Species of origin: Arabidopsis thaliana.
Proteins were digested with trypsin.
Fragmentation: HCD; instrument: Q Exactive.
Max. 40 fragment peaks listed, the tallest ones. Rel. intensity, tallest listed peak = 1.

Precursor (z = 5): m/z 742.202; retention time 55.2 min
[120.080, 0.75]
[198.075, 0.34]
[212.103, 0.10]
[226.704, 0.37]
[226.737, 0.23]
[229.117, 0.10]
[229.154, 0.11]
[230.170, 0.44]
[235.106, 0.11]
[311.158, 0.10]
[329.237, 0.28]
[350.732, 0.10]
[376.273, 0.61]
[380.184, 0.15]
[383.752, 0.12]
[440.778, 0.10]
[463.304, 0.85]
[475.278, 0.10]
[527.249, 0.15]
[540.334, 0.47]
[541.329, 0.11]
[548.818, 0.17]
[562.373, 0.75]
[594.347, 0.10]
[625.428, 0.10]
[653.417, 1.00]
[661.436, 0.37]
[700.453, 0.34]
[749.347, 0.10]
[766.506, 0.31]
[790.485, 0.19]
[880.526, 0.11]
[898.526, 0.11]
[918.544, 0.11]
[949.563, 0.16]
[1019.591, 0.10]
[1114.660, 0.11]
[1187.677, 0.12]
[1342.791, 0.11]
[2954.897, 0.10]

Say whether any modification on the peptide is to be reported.
Yes. Modification entry: a TMT 6/10/11-plex tag on the N-terminus and a TMT 6/10/11-plex tag on K31.

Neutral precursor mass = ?
Multiplying (m/z − 1.00728) by 5 gives a neutral mass of 3705.974 Da.

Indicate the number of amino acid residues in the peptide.
The peptide is 31 residues long.

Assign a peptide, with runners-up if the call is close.
  [+229.1629]-VPNLIGGSFVESQSSSFIDVINPATQEVVSK[+229.1629]: 99%

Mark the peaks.
376.273 → y1
463.304 → y2
562.373 → y3
661.436 → y4
790.485 → y5
918.544 → y6
1019.591 → y7
1187.677 → y9
594.347 → y9^2+
329.237 → b1
540.334 → b3
653.417 → b4
766.506 → b5
880.526 → b7
1114.660 → b9
949.563 → b8-H2O
625.428 → a4
212.103 → int(PN)
229.117 → int(VE)
235.106 → int(SF)
527.249 → int(PATQE)
120.080 → imm F
230.170 → intact tag
541.329 → b3 iso1

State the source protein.
Methylmalonate-semialdehyde dehydrogenase [acylating], mitochondrial (ALDH6B2, Q0WM29), residues 114 to 144; the same sequence is also encoded elsewhere (other genes: 2).

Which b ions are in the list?
b1, b3, b4, b5, b7 and b9.

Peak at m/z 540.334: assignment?
m/z 540.334 represents b3, namely the first 3 residues (VPN), charge 1+.